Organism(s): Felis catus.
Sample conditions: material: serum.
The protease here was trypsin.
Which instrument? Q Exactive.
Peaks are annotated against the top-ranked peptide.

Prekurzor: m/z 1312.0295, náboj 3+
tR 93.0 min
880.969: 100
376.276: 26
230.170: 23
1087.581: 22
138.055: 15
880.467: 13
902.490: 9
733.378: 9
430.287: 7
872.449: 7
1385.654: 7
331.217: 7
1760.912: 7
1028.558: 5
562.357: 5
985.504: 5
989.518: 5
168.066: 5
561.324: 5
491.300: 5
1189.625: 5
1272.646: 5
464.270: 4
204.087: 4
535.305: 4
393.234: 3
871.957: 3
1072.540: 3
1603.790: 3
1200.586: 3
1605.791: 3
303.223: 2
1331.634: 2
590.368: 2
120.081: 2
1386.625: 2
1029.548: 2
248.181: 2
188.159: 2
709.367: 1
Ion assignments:
y1 376.276
y2 491.300
y3 590.368
y14 1760.912
y14^2 880.969
b15^2 1087.581
y14-H2O^2 871.957
y14-NH3^2 872.449
immonium F 120.081
intact tag 230.170
Best match: [+229.1629]-RAK[+229.1629]DENGAIC[+57.0215]TTEIRPFEPGSSRPSEVN[+0.9840]K[+229.1629] (tentative)
Observed mass: 3933.067 Da